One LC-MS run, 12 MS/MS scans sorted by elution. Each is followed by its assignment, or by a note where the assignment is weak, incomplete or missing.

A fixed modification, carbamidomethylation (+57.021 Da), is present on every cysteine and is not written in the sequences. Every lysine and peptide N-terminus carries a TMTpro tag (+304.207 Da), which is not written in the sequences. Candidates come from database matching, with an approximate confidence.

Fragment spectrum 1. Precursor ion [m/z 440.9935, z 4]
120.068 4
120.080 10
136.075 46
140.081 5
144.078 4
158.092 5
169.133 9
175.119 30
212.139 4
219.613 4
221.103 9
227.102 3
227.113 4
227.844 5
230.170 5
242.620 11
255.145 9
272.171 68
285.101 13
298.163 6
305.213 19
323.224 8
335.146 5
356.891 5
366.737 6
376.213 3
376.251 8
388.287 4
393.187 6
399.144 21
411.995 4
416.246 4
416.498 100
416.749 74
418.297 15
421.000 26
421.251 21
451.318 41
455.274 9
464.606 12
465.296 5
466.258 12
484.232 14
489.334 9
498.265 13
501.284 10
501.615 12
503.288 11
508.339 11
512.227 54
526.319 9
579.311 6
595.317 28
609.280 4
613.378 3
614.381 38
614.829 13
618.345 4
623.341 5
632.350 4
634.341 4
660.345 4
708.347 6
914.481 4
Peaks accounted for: [(175.119, "y1 +R"), (272.171, "y2 +P"), (498.265, "y4 +PE"), (595.317, "y5 +P"), (298.163, "y5^2+"), (376.213, "y6^2+ +R"), (418.297, "b1 +L"), (489.334, "b2 +A"), (366.737, "b4^2+ +SR"), (632.350, "b8^2+"), (158.092, "y1-NH3"), (255.145, "y2-NH3"), (466.258, "y8-H3PO4^2+"), (623.341, "b8-H2O^2+"), (416.498, "p-H3PO4^4+"), (305.213, "cleaved tag"), (416.749, "p-H3PO4^4+ isotope")]
Ranked matches:
1. LASRPT[Phospho]RPPEPR (98%)

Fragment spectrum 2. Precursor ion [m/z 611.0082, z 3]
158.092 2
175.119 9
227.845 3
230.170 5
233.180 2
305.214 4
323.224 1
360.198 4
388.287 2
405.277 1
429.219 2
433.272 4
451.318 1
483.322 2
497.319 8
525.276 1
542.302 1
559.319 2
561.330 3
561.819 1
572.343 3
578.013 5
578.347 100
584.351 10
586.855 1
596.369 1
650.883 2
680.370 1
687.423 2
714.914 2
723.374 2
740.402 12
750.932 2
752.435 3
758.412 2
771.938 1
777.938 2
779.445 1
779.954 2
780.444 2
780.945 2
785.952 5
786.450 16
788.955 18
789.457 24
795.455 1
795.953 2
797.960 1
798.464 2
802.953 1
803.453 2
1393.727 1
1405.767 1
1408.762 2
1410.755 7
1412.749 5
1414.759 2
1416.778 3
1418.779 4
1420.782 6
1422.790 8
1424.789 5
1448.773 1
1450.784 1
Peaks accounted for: [(175.119, "y1 +R"), (360.198, "y3 +GQ"), (433.272, "b1 +Q"), (561.330, "b2 +Q"), (497.319, "b3^2+ +K"), (596.369, "b5^2+ +PT"), (158.092, "y1-NH3"), (429.219, "y4-H3PO4"), (542.302, "y5-H3PO4"), (740.402, "y7-H3PO4"), (586.855, "y8-H3PO4^2+"), (650.883, "y9-H3PO4^2+"), (687.423, "b7-H3PO4^2+"), (779.954, "b9-H3PO4^2+"), (405.277, "a1"), (578.347, "p-H3PO4^3+"), (305.214, "cleaved tag")]
Ranked matches:
1. QQKPTLS[Phospho]GQR (99%)

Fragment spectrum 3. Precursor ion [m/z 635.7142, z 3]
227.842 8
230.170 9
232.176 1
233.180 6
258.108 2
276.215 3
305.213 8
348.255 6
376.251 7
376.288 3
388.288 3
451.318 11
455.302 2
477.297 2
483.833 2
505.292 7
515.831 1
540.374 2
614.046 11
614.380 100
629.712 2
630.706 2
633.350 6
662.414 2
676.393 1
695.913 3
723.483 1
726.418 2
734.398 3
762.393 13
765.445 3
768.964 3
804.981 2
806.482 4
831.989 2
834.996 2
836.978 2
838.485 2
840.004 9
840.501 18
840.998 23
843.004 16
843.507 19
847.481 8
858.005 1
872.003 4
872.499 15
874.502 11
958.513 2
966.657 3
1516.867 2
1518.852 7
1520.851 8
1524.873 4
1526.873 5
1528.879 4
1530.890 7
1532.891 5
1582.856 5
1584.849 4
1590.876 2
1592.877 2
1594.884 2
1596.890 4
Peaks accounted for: [(451.318, "y1 +K"), (515.831, "y3^2+ +M[Oxidation]K"), (765.445, "y7^2+"), (376.251, "b1 +A"), (505.292, "b2 +E"), (633.350, "b3 +Q"), (762.393, "b4 +E"), (966.657, "y3-CH4SO"), (483.833, "y3-CH4SO^2+"), (958.513, "b6-CH4SO"), (348.255, "a1"), (477.297, "a2"), (734.398, "a4"), (614.380, "p-CH4SO^3+"), (629.712, "p-H2O^3+"), (305.213, "cleaved tag")]
Ranked matches:
1. AEQEIM[Oxidation]KK (90%)

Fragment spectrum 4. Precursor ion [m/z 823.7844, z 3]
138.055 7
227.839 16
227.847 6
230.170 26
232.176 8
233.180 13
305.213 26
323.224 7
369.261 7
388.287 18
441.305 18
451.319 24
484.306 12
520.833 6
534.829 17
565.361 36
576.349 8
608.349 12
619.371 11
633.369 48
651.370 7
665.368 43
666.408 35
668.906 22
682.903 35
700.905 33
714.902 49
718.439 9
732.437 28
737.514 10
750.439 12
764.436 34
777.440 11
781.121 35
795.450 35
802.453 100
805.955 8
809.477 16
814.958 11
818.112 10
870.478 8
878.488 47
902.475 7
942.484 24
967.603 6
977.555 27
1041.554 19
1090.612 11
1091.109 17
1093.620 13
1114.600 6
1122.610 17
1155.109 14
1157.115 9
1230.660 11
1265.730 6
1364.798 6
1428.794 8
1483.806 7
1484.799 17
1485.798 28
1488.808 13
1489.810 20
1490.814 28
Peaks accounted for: [(451.319, "y1 +K"), (565.361, "y2 +N"), (666.408, "y3 +T"), (795.450, "y4 +E"), (942.484, "y5 +M[Oxidation]"), (1041.554, "y6 +V"), (737.514, "b1 +K"), (369.261, "b1^2+"), (967.603, "b3 +TE"), (484.306, "b3^2+"), (534.829, "b4^2+ +T"), (608.349, "b5^2+ +M[Oxidation]"), (665.368, "b6^2+ +N"), (1428.794, "b7 +V"), (714.902, "b7^2+"), (764.436, "b8^2+ +V"), (902.475, "b10^2+ +M[Oxidation]E"), (777.440, "y4-H2O"), (878.488, "y5-CH4SO"), (977.555, "y6-CH4SO"), (1122.610, "y7-H2O"), (1265.730, "b6-CH4SO"), (1364.798, "b7-CH4SO"), (802.453, "p-CH4SO^3+"), (818.112, "p-NH3^3+"), (305.213, "cleaved tag")]
Ranked matches:
1. KTETM[Oxidation]NVVM[Oxidation]ETNK (99%)

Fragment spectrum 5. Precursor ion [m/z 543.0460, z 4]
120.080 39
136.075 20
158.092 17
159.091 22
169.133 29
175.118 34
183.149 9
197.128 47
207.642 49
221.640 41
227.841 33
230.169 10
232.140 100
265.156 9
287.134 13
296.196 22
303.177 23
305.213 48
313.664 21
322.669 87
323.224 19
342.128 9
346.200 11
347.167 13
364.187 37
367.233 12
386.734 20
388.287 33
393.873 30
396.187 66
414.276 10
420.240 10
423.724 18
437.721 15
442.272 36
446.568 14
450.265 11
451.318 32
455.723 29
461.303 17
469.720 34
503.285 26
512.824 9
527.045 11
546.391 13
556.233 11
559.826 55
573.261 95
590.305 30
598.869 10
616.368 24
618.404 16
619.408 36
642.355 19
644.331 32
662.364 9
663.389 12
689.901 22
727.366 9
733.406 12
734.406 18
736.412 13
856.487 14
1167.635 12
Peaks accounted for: [(175.118, "y1 +R"), (232.140, "y2 +G"), (347.167, "y3 +D"), (573.261, "y5 +PE"), (287.134, "y5^2+"), (503.285, "y6^2+ +K"), (559.826, "y7^2+ +L"), (616.368, "y8^2+ +L"), (689.901, "y9^2+ +F"), (442.272, "b1 +H"), (221.640, "b1^2+"), (265.156, "b2^2+ +S"), (644.331, "b3 +D"), (322.669, "b3^2+"), (396.187, "b4^2+ +M[Oxidation]"), (469.720, "b5^2+ +F"), (158.092, "y1-NH3"), (556.233, "y5-NH3"), (313.664, "b3-H2O^2+"), (727.366, "b4-CH4SO"), (414.276, "a1"), (527.045, "p-CH4SO^4+"), (342.128, "int(PED)"), (546.391, "int(LK)"), (120.080, "imm. F"), (305.213, "cleaved tag")]
Ranked matches:
1. HSDM[Oxidation]FLLKPEDGR (99%)

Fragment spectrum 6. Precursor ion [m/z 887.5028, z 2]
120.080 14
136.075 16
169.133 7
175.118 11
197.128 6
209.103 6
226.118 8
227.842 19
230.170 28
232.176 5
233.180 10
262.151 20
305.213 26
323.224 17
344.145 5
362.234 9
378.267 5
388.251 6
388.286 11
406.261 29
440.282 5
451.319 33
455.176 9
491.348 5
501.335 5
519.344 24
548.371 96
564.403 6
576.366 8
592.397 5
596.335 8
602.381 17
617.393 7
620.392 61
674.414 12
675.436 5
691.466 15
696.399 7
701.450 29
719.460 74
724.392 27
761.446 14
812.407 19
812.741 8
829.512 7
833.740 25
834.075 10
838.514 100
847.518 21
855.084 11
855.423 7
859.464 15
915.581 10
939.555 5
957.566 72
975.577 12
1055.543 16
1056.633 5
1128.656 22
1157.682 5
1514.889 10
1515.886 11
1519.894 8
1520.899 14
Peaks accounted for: [(451.319, "y1 +K"), (548.371, "y2 +P"), (1055.543, "y7"), (406.261, "b1 +T"), (519.344, "b2 +I"), (620.392, "b3 +T"), (719.460, "b4 +V"), (915.581, "b6 +PV"), (617.393, "y3-H3PO4"), (674.414, "y4-H3PO4"), (761.446, "y5-H3PO4"), (957.566, "y7-H3PO4"), (1056.633, "y8-H3PO4"), (1157.682, "y9-H3PO4"), (501.335, "b2-H2O"), (602.381, "b3-H2O"), (701.450, "b4-H2O"), (1128.656, "b9-H3PO4"), (378.267, "a1"), (491.348, "a2"), (592.397, "a3"), (691.466, "a4"), (838.514, "p-H3PO4^2+"), (169.133, "int(VP-CO)"), (197.128, "int(VP)"), (305.213, "cleaved tag")]
Ranked matches:
1. TITVPVSGS[Phospho]PK (98%)

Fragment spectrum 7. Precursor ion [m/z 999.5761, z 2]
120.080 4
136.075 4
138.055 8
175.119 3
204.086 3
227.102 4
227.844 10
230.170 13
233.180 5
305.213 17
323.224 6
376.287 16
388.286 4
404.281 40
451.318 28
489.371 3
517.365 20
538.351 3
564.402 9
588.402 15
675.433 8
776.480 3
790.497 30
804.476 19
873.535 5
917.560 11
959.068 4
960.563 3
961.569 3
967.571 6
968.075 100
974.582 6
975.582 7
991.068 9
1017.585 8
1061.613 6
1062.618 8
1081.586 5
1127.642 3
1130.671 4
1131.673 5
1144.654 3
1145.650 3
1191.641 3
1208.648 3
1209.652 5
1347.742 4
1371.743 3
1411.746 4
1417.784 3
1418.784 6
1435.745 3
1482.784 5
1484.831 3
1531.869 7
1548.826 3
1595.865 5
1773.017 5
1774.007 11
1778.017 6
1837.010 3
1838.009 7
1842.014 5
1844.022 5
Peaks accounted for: [(451.318, "y1 +K"), (564.402, "y2 +L"), (790.497, "y4 +PE"), (1081.586, "y7 +GSM[Oxidation]"), (404.281, "b1 +V"), (517.365, "b2 +I"), (588.402, "b3 +A"), (675.433, "b4 +S"), (804.476, "b5 +E"), (917.560, "b6 +L"), (974.582, "b7 +G"), (1061.613, "b8 +S"), (1208.648, "b9 +M[Oxidation]"), (873.535, "y5-CH4SO"), (960.563, "y6-CH4SO"), (1017.585, "y7-CH4SO"), (1130.671, "y8-CH4SO"), (1417.784, "y11-CH4SO"), (1144.654, "b9-CH4SO"), (376.287, "a1"), (489.371, "a2"), (776.480, "a5"), (967.571, "p-CH4SO^2+"), (305.213, "cleaved tag"), (961.569, "y6-CH4SO isotope"), (975.582, "b7 isotope"), (1062.618, "b8 isotope"), (1131.673, "y8-CH4SO isotope"), (1145.650, "b9-CH4SO isotope"), (1209.652, "b9 isotope"), (1418.784, "y11-CH4SO isotope")]
Ranked matches:
1. VIASELGSM[Oxidation]PELK (99%)

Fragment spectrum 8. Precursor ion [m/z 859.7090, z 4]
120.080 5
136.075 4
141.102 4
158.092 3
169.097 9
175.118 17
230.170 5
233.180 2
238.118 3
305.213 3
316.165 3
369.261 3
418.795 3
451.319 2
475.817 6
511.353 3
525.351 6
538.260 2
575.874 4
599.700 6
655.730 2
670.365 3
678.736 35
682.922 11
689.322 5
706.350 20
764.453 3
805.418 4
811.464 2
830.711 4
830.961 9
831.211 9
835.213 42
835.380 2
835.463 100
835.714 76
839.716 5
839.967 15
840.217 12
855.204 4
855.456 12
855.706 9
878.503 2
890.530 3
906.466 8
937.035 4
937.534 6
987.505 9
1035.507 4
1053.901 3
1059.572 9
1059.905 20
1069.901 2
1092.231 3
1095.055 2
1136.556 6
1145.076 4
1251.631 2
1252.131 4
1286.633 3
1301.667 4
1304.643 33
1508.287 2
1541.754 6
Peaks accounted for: [(175.118, "y1 +R"), (538.260, "y4 +FSE"), (706.350, "y6 +PA"), (805.418, "y7 +V"), (906.466, "y8 +T"), (1035.507, "y9 +E"), (1136.556, "y10 +T"), (1304.643, "y12 +PA"), (369.261, "b1^2+ +K"), (418.795, "b2^2+ +V"), (475.817, "b3^2+ +N"), (525.351, "b4^2+ +V"), (575.874, "b5^2+ +T"), (682.922, "b7^2+ +VD"), (764.453, "b8^2+ +Y"), (599.700, "b10^3+ +IR"), (655.730, "b12^3+ +PA"), (158.092, "y1-NH3"), (689.322, "y6-NH3"), (1286.633, "y12-H2O"), (1541.754, "y15-H3PO4"), (987.505, "y18-H3PO4^2+"), (1145.076, "y21-H3PO4^2+"), (1251.631, "y23-H3PO4^2+"), (890.530, "b10-NH3^2+"), (835.213, "p-H3PO4^4+"), (855.204, "p-H2O^4+"), (855.456, "p-NH3^4+"), (316.165, "int(PAF)"), (120.080, "imm. F"), (136.075, "imm. Y"), (305.213, "cleaved tag"), (835.463, "p-H3PO4^4+ isotope"), (835.714, "p-H3PO4^4+ 2nd isotope"), (855.706, "p-NH3^4+ isotope"), (1252.131, "y23-H3PO4^2+ isotope")]
Ranked matches:
1. KVNVTVDYIRPAS[Phospho]PATETVPAFSER (99%)

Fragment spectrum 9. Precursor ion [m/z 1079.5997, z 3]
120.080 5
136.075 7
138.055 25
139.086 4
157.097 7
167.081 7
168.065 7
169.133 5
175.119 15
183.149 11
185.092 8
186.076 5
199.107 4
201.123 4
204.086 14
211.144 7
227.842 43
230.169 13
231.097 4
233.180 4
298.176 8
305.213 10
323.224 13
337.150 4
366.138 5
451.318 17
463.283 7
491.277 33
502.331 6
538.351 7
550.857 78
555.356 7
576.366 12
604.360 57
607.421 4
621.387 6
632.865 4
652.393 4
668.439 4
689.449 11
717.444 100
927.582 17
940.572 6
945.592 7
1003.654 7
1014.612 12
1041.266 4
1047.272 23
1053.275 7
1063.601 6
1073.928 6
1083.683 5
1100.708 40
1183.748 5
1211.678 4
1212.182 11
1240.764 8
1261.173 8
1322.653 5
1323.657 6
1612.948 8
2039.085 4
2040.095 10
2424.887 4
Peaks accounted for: [(175.119, "y1 +R"), (607.421, "y2 +K"), (1003.654, "y6"), (502.331, "y6^2+"), (1100.708, "y7 +P"), (550.857, "y7^2+"), (2039.085, "y17"), (491.277, "b2 +GE"), (604.360, "b3 +L"), (717.444, "b4 +I"), (927.582, "b6 +PI"), (1014.612, "b7 +S"), (1083.683, "y7-NH3"), (1183.748, "y8-H3PO4"), (1240.764, "y9-H3PO4"), (1211.678, "y22-H3PO4^2+"), (463.283, "a2"), (576.366, "a3"), (689.449, "a4"), (1073.928, "p-NH3^3+"), (157.097, "int(VG)"), (167.081, "int(SP-H2O)"), (183.149, "int(IP-CO)"), (185.092, "int(SP)"), (201.123, "int(IS)"), (211.144, "int(IP)"), (231.097, "int(TE)"), (298.176, "int(PIS)"), (305.213, "cleaved tag")]
Ranked matches:
1. GELIPISPSTEVGGSGIGT[Phospho]PPSVLKR (85%)

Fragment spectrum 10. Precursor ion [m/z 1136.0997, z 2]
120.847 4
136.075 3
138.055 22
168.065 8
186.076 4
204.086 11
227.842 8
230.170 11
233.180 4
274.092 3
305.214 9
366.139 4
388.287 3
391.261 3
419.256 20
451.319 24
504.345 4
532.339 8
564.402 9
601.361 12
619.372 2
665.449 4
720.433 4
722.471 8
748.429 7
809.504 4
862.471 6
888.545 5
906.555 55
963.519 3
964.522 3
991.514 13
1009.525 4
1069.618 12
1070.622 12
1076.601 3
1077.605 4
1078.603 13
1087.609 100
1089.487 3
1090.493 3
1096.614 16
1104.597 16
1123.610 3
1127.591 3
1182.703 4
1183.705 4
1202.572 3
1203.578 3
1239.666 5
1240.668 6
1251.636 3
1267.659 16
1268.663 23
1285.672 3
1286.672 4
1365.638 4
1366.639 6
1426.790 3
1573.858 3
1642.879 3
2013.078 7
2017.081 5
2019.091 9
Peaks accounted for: [(451.319, "y1 +K"), (564.402, "y2 +L"), (665.449, "y3 +T"), (722.471, "y4 +G"), (809.504, "y5 +S"), (906.555, "y6 +P"), (1069.618, "y7 +Y"), (1182.703, "y8 +L"), (419.256, "b1 +N"), (532.339, "b2 +L"), (1089.487, "b6"), (1202.572, "b7 +L"), (1365.638, "b8 +Y"), (888.545, "y6-H2O"), (601.361, "b3-H3PO4"), (748.429, "b4-H3PO4"), (862.471, "b5-H3PO4"), (991.514, "b6-H3PO4"), (1104.597, "b7-H3PO4"), (1267.659, "b8-H3PO4"), (391.261, "a1"), (504.345, "a2"), (1127.591, "p-NH3^2+"), (136.075, "imm. Y"), (305.214, "cleaved tag"), (1070.622, "y7 isotope"), (1090.493, "b6 isotope"), (1183.705, "y8 isotope"), (1203.578, "b7 isotope"), (1268.663, "b8-H3PO4 isotope"), (1366.639, "b8 isotope")]
Ranked matches:
1. NLS[Phospho]FNELYPSGTLK (99%)

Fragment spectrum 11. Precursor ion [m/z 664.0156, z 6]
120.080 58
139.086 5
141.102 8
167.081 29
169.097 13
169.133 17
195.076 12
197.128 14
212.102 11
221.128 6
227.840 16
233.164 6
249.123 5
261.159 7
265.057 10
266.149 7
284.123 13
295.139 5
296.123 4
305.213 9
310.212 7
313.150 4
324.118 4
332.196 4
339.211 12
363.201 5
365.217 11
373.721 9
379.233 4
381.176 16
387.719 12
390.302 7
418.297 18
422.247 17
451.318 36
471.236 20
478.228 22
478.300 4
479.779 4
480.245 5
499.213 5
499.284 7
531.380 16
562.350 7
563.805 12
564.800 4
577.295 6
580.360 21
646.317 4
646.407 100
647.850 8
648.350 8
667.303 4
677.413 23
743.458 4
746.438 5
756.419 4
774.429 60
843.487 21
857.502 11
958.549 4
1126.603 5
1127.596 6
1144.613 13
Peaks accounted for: [(451.318, "y1 +K"), (580.360, "y2 +E"), (677.413, "y3 +P"), (339.211, "y3^2+"), (471.236, "y5^2+ +PS[Phospho]"), (418.297, "b1 +I"), (531.380, "b2 +L"), (646.407, "b3 +D"), (743.458, "b4 +P"), (857.502, "b5 +N"), (958.549, "b6 +T"), (1144.613, "b8 +GE"), (562.350, "y2-H2O"), (746.438, "y4-H3PO4"), (373.721, "y4-H3PO4^2+"), (843.487, "y5-H3PO4"), (422.247, "y5-H3PO4^2+"), (1126.603, "b8-H2O"), (1127.596, "b8-NH3"), (390.302, "a1"), (141.102, "int(PA-CO)"), (169.097, "int(PA)"), (169.133, "int(PV-CO)"), (197.128, "int(PV)"), (212.102, "int(PN)"), (221.128, "int(TF-CO)"), (233.164, "int(FL-CO)"), (249.123, "int(TF)"), (261.159, "int(FL)"), (265.057, "int(PS[Phospho])"), (266.149, "int(PAP)"), (284.123, "int(GEP)"), (295.139, "int(PNT-H2O)"), (310.212, "int(PVL)"), (313.150, "int(PNT)"), (332.196, "int(FLA)"), (363.201, "int(PPPA)"), (365.217, "int(PAPV)"), (381.176, "int(PPAD)"), (478.228, "int(PPPAD)"), (478.300, "int(PAPVL)"), (480.245, "int(PPADV)"), (499.213, "int(PNTGE)"), (577.295, "int(PPPADV)"), (120.080, "imm. F"), (305.213, "cleaved tag")]
Ranked matches:
1. ILDPNTGEPAPVLSSPPPADVSTFLAFPS[Phospho]PEK (90%)

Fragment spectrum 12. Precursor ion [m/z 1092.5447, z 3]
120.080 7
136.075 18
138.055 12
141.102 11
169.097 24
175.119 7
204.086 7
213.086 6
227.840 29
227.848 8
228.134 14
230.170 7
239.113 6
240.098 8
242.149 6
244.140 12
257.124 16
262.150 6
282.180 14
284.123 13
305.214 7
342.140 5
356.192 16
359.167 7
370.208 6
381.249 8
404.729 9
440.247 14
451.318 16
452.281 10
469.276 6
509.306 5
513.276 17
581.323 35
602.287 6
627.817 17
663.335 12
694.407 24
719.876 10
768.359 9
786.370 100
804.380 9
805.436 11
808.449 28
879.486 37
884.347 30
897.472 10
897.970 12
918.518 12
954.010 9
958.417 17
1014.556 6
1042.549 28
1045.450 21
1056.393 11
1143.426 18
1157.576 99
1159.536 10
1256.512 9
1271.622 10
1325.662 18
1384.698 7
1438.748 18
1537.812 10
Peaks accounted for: [(175.119, "y1 +R"), (262.150, "y2 +S"), (884.347, "y8"), (1056.393, "y10 +GD"), (1143.426, "y11 +S"), (1256.512, "y12 +L"), (452.281, "b1 +F"), (581.323, "b2 +E"), (694.407, "b3 +I"), (808.449, "b4 +N"), (879.486, "b5 +A"), (1042.549, "b6 +Y"), (1157.576, "b7 +D"), (1325.662, "b9 +PA"), (1438.748, "b10 +I"), (1537.812, "b11 +V"), (244.140, "y2-H2O"), (359.167, "y3-H2O"), (602.287, "y6-H3PO4"), (786.370, "y8-H3PO4"), (958.417, "y10-H3PO4"), (1045.450, "y11-H3PO4"), (1271.622, "y13-H3PO4"), (1384.698, "y14-H3PO4"), (1014.556, "a6"), (141.102, "int(PA-CO)"), (169.097, "int(PA)"), (213.086, "int(DP)"), (228.134, "int(IN)"), (242.149, "int(QL)"), (257.124, "int(QQ)"), (282.180, "int(PAI)"), (284.123, "int(DPA)"), (356.192, "int(VQQ)"), (370.208, "int(QQL)"), (381.249, "int(PAIV)"), (469.276, "int(IVQQ)"), (509.306, "int(PAIVQ)"), (120.080, "imm. F"), (136.075, "imm. Y"), (305.214, "cleaved tag")]
Ranked matches:
1. FEINAYDPAIVQQLILSGDPSS[Phospho]GVDSR (50%)
2. FEINAYDPAIVQQLILSGDPSSGVDS[Phospho]R (45%)
3. FEINAYDPAIVQQLILSGDPS[Phospho]SGVDSR (5%)
The peaks do not settle the modification site.

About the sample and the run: The sample analysed here came from Homo sapiens. Conditions of this sample: method: TMTpro 18-plex, Orbitrap HCD MS2. The digestion used trypsin. Precursor fragmentation: HCD.